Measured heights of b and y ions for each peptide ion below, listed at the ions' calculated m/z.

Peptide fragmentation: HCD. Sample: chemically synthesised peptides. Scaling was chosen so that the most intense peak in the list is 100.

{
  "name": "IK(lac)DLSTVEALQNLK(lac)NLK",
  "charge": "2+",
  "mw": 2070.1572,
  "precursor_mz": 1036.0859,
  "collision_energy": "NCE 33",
  "peaks": [
  {"mz": 147.113, "intensity": 6.7, "label": "y1"},
  {"mz": 260.197, "intensity": 7.5, "label": "y2"},
  {"mz": 314.207, "intensity": 42.8, "label": "b2"},
  {"mz": 374.240, "intensity": 18.7, "label": "y3"},
  {"mz": 429.234, "intensity": 100.0, "label": "b3"},
  {"mz": 542.318, "intensity": 12.2, "label": "b4"},
  {"mz": 557.335, "intensity": 3.5, "label": "y9²⁺"},
  {"mz": 574.356, "intensity": 29.9, "label": "y4"},
  {"mz": 629.350, "intensity": 3.7, "label": "b5"},
  {"mz": 687.440, "intensity": 11.7, "label": "y5"},
  {"mz": 730.398, "intensity": 2.3, "label": "b6"},
  {"mz": 765.430, "intensity": 0.9, "label": "y13²⁺"},
  {"mz": 801.483, "intensity": 19.8, "label": "y6"},
  {"mz": 929.541, "intensity": 19.2, "label": "y7"},
  {"mz": 958.509, "intensity": 1.7, "label": "b8"},
  {"mz": 1029.546, "intensity": 2.2, "label": "b9"},
  {"mz": 1042.625, "intensity": 18.1, "label": "y8"},
  {"mz": 1113.663, "intensity": 25.7, "label": "y9"},
  {"mz": 1242.705, "intensity": 38.4, "label": "y10"},
  {"mz": 1341.774, "intensity": 18.3, "label": "y11"},
  {"mz": 1384.732, "intensity": 2.4, "label": "b12"},
  {"mz": 1442.821, "intensity": 16.5, "label": "y12"},
  {"mz": 1529.853, "intensity": 21.0, "label": "y13"},
  {"mz": 1642.937, "intensity": 5.6, "label": "y14"},
  {"mz": 1757.964, "intensity": 11.3, "label": "y15"}
]
}

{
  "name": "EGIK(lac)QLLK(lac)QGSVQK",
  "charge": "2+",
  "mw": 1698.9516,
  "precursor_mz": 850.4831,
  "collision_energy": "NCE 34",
  "peaks": [
  {"mz": 147.113, "intensity": 27.1, "label": "y1"},
  {"mz": 187.071, "intensity": 34.3, "label": "b2"},
  {"mz": 275.171, "intensity": 29.3, "label": "y2"},
  {"mz": 300.155, "intensity": 14.0, "label": "b3"},
  {"mz": 374.240, "intensity": 15.5, "label": "y3"},
  {"mz": 461.272, "intensity": 18.3, "label": "y4"},
  {"mz": 500.271, "intensity": 17.4, "label": "b4"},
  {"mz": 518.293, "intensity": 78.3, "label": "y5"},
  {"mz": 591.840, "intensity": 5.4, "label": "b9²⁺"},
  {"mz": 628.330, "intensity": 27.4, "label": "b5"},
  {"mz": 646.352, "intensity": 53.4, "label": "y6"},
  {"mz": 741.414, "intensity": 10.5, "label": "b6"},
  {"mz": 846.468, "intensity": 100.0, "label": "y7"},
  {"mz": 854.498, "intensity": 6.8, "label": "b7"},
  {"mz": 959.552, "intensity": 94.5, "label": "y8"},
  {"mz": 1054.614, "intensity": 5.0, "label": "b8"},
  {"mz": 1072.636, "intensity": 88.9, "label": "y9"},
  {"mz": 1182.673, "intensity": 11.2, "label": "b9"},
  {"mz": 1200.695, "intensity": 45.5, "label": "y10"},
  {"mz": 1400.811, "intensity": 18.5, "label": "y11"}
]
}

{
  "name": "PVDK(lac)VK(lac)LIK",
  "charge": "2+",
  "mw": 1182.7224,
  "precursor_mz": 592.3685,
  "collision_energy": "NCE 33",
  "peaks": [
  {"mz": 147.113, "intensity": 35.1, "label": "y1"},
  {"mz": 197.128, "intensity": 32.0, "label": "b2"},
  {"mz": 260.197, "intensity": 16.8, "label": "y2"},
  {"mz": 312.155, "intensity": 16.3, "label": "b3"},
  {"mz": 373.281, "intensity": 13.0, "label": "y3"},
  {"mz": 406.232, "intensity": 9.9, "label": "b6²⁺"},
  {"mz": 512.271, "intensity": 16.4, "label": "b4"},
  {"mz": 573.397, "intensity": 25.1, "label": "y4"},
  {"mz": 611.340, "intensity": 18.4, "label": "b5"},
  {"mz": 672.465, "intensity": 15.2, "label": "y5"},
  {"mz": 811.456, "intensity": 21.3, "label": "b6"},
  {"mz": 872.582, "intensity": 19.4, "label": "y6"},
  {"mz": 924.540, "intensity": 9.2, "label": "b7"},
  {"mz": 987.608, "intensity": 100.0, "label": "y7"},
  {"mz": 1086.677, "intensity": 43.4, "label": "y8"}
]
}

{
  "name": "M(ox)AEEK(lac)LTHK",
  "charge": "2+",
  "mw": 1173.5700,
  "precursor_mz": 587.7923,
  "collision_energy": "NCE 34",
  "peaks": [
  {"mz": 147.113, "intensity": 28.5, "label": "y1"},
  {"mz": 219.080, "intensity": 54.0, "label": "b2"},
  {"mz": 284.172, "intensity": 43.7, "label": "y2"},
  {"mz": 348.122, "intensity": 41.4, "label": "b3"},
  {"mz": 385.219, "intensity": 44.8, "label": "y3"},
  {"mz": 477.165, "intensity": 8.0, "label": "b4"},
  {"mz": 478.756, "intensity": 12.2, "label": "y7²⁺"},
  {"mz": 498.303, "intensity": 32.9, "label": "y4"},
  {"mz": 677.281, "intensity": 7.0, "label": "b5"},
  {"mz": 698.420, "intensity": 45.8, "label": "y5"},
  {"mz": 827.462, "intensity": 56.8, "label": "y6"},
  {"mz": 956.505, "intensity": 100.0, "label": "y7"},
  {"mz": 1027.542, "intensity": 38.1, "label": "y8"}
]
}

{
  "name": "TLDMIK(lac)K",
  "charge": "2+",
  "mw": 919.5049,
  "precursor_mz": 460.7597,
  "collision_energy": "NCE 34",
  "peaks": [
  {"mz": 147.113, "intensity": 13.8, "label": "y1"},
  {"mz": 215.139, "intensity": 1.2, "label": "b2"},
  {"mz": 330.166, "intensity": 11.6, "label": "b3"},
  {"mz": 347.229, "intensity": 100.0, "label": "y2"},
  {"mz": 460.313, "intensity": 0.6, "label": "y3"},
  {"mz": 461.206, "intensity": 37.8, "label": "b4"},
  {"mz": 574.291, "intensity": 6.2, "label": "b5"},
  {"mz": 774.407, "intensity": 0.3, "label": "b6"}
]
}

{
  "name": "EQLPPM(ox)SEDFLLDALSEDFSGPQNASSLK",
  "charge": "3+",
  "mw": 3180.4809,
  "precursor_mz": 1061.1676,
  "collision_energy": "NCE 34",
  "peaks": [
  {"mz": 147.113, "intensity": 55.8, "label": "y1"},
  {"mz": 258.108, "intensity": 100.0, "label": "b2"},
  {"mz": 260.197, "intensity": 26.9, "label": "y2"},
  {"mz": 371.193, "intensity": 38.3, "label": "b3"},
  {"mz": 434.261, "intensity": 38.9, "label": "y4"},
  {"mz": 844.452, "intensity": 37.4, "label": "y8"},
  {"mz": 901.474, "intensity": 76.4, "label": "y9"},
  {"mz": 988.506, "intensity": 51.2, "label": "y10"}
]
}

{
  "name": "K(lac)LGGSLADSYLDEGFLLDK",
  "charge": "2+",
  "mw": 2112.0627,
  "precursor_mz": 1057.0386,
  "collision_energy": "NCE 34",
  "peaks": [
  {"mz": 147.113, "intensity": 40.7, "label": "y1"},
  {"mz": 262.140, "intensity": 86.7, "label": "y2"},
  {"mz": 314.207, "intensity": 87.4, "label": "b2"},
  {"mz": 371.229, "intensity": 91.8, "label": "b3"},
  {"mz": 375.224, "intensity": 76.9, "label": "y3"},
  {"mz": 428.250, "intensity": 29.3, "label": "b4"},
  {"mz": 488.308, "intensity": 71.1, "label": "y4"},
  {"mz": 515.282, "intensity": 28.5, "label": "b5"},
  {"mz": 628.366, "intensity": 6.6, "label": "b6"},
  {"mz": 635.376, "intensity": 36.5, "label": "y5"},
  {"mz": 692.398, "intensity": 100.0, "label": "y6"},
  {"mz": 699.404, "intensity": 5.2, "label": "b7"},
  {"mz": 814.430, "intensity": 6.1, "label": "b8"},
  {"mz": 821.440, "intensity": 83.3, "label": "y7"},
  {"mz": 901.463, "intensity": 4.3, "label": "b9"},
  {"mz": 936.467, "intensity": 81.5, "label": "y8"},
  {"mz": 1049.551, "intensity": 56.5, "label": "y9"},
  {"mz": 1064.526, "intensity": 4.8, "label": "b10"},
  {"mz": 1212.615, "intensity": 38.9, "label": "y10"},
  {"mz": 1299.647, "intensity": 67.5, "label": "y11"},
  {"mz": 1414.674, "intensity": 62.0, "label": "y12"},
  {"mz": 1485.711, "intensity": 77.2, "label": "y13"},
  {"mz": 1598.795, "intensity": 22.0, "label": "y14"},
  {"mz": 1685.827, "intensity": 13.5, "label": "y15"},
  {"mz": 1742.848, "intensity": 11.4, "label": "y16"},
  {"mz": 1799.870, "intensity": 40.5, "label": "y17"},
  {"mz": 1912.954, "intensity": 4.8, "label": "y18"}
]
}

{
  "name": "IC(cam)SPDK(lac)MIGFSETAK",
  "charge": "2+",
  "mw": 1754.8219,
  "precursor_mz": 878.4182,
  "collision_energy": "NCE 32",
  "peaks": [
  {"mz": 147.113, "intensity": 21.5, "label": "y1"},
  {"mz": 218.150, "intensity": 14.2, "label": "y2"},
  {"mz": 319.198, "intensity": 14.1, "label": "y3"},
  {"mz": 448.240, "intensity": 7.7, "label": "y4"},
  {"mz": 492.247, "intensity": 1.8, "label": "y9²⁺"},
  {"mz": 535.272, "intensity": 28.5, "label": "y5"},
  {"mz": 573.234, "intensity": 0.7, "label": "b5"},
  {"mz": 592.305, "intensity": 5.8, "label": "y10²⁺"},
  {"mz": 682.341, "intensity": 15.4, "label": "y6"},
  {"mz": 698.345, "intensity": 42.1, "label": "y12²⁺"},
  {"mz": 739.362, "intensity": 100.0, "label": "y7"},
  {"mz": 741.861, "intensity": 25.3, "label": "y13²⁺"},
  {"mz": 852.446, "intensity": 46.1, "label": "y8"},
  {"mz": 983.487, "intensity": 41.4, "label": "y9"},
  {"mz": 1017.474, "intensity": 1.5, "label": "b8"},
  {"mz": 1074.496, "intensity": 2.8, "label": "b9"},
  {"mz": 1183.603, "intensity": 20.5, "label": "y10"},
  {"mz": 1298.630, "intensity": 11.3, "label": "y11"},
  {"mz": 1395.682, "intensity": 38.4, "label": "y12"},
  {"mz": 1482.714, "intensity": 32.8, "label": "y13"}
]
}

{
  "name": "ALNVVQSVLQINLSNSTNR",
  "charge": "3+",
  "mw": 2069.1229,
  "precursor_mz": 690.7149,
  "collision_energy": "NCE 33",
  "peaks": [
  {"mz": 175.119, "intensity": 23.7, "label": "y1"},
  {"mz": 185.128, "intensity": 53.8, "label": "b2"},
  {"mz": 289.162, "intensity": 4.5, "label": "y2"},
  {"mz": 299.171, "intensity": 48.8, "label": "b3"},
  {"mz": 398.240, "intensity": 29.1, "label": "b4"},
  {"mz": 477.242, "intensity": 10.5, "label": "y4"},
  {"mz": 497.308, "intensity": 13.6, "label": "b5"},
  {"mz": 591.284, "intensity": 29.7, "label": "y5"},
  {"mz": 625.367, "intensity": 4.6, "label": "b6"},
  {"mz": 678.317, "intensity": 100.0, "label": "y6"},
  {"mz": 791.401, "intensity": 45.2, "label": "y7"},
  {"mz": 905.444, "intensity": 84.0, "label": "y8"},
  {"mz": 924.551, "intensity": 6.0, "label": "b9"},
  {"mz": 1018.528, "intensity": 47.1, "label": "y9"},
  {"mz": 1052.610, "intensity": 6.5, "label": "b10"},
  {"mz": 1146.586, "intensity": 21.3, "label": "y10"},
  {"mz": 1259.670, "intensity": 15.3, "label": "y11"}
]
}

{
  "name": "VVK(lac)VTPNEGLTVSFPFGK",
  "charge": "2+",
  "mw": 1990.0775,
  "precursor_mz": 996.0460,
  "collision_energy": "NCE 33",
  "peaks": [
  {"mz": 147.113, "intensity": 4.5, "label": "y1"},
  {"mz": 199.144, "intensity": 8.9, "label": "b2"},
  {"mz": 204.134, "intensity": 13.0, "label": "y2"},
  {"mz": 351.203, "intensity": 6.2, "label": "y3"},
  {"mz": 399.260, "intensity": 100.0, "label": "b3"},
  {"mz": 448.255, "intensity": 58.2, "label": "y4"},
  {"mz": 498.329, "intensity": 9.0, "label": "b4"},
  {"mz": 595.324, "intensity": 10.8, "label": "y5"},
  {"mz": 599.376, "intensity": 5.2, "label": "b5"},
  {"mz": 682.356, "intensity": 25.3, "label": "y6"},
  {"mz": 696.862, "intensity": 3.9, "label": "y13²⁺"},
  {"mz": 747.385, "intensity": 2.2, "label": "y14²⁺"},
  {"mz": 781.424, "intensity": 5.8, "label": "y7"},
  {"mz": 882.472, "intensity": 11.9, "label": "y8"},
  {"mz": 995.556, "intensity": 3.2, "label": "y9"},
  {"mz": 996.536, "intensity": 2.6, "label": "b9"},
  {"mz": 1052.578, "intensity": 9.9, "label": "y10"},
  {"mz": 1181.620, "intensity": 5.3, "label": "y11"},
  {"mz": 1295.663, "intensity": 4.4, "label": "y12"},
  {"mz": 1392.716, "intensity": 40.4, "label": "y13"},
  {"mz": 1493.763, "intensity": 20.9, "label": "y14"},
  {"mz": 1592.832, "intensity": 9.6, "label": "y15"}
]
}

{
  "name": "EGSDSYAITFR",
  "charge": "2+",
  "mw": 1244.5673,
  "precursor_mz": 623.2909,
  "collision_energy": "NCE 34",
  "peaks": [
  {"mz": 175.119, "intensity": 100.0, "label": "y1"},
  {"mz": 187.071, "intensity": 9.5, "label": "b2"},
  {"mz": 322.187, "intensity": 12.6, "label": "y2"},
  {"mz": 423.235, "intensity": 28.5, "label": "y3"},
  {"mz": 536.319, "intensity": 23.3, "label": "y4"},
  {"mz": 607.356, "intensity": 52.1, "label": "y5"},
  {"mz": 770.420, "intensity": 34.2, "label": "y6"},
  {"mz": 857.452, "intensity": 19.1, "label": "y7"},
  {"mz": 1059.510, "intensity": 7.8, "label": "y9"}
]
}

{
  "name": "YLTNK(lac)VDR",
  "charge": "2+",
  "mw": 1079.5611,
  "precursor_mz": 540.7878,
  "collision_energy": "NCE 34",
  "peaks": [
  {"mz": 175.119, "intensity": 40.6, "label": "y1"},
  {"mz": 277.155, "intensity": 14.0, "label": "b2"},
  {"mz": 290.146, "intensity": 6.2, "label": "y2"},
  {"mz": 352.190, "intensity": 1.0, "label": "y5²⁺"},
  {"mz": 378.202, "intensity": 1.7, "label": "b3"},
  {"mz": 389.214, "intensity": 10.9, "label": "y3"},
  {"mz": 402.714, "intensity": 1.3, "label": "y6²⁺"},
  {"mz": 459.256, "intensity": 0.8, "label": "y7²⁺"},
  {"mz": 589.330, "intensity": 9.4, "label": "y4"},
  {"mz": 703.373, "intensity": 20.8, "label": "y5"},
  {"mz": 804.421, "intensity": 100.0, "label": "y6"},
  {"mz": 917.505, "intensity": 15.9, "label": "y7"}
]
}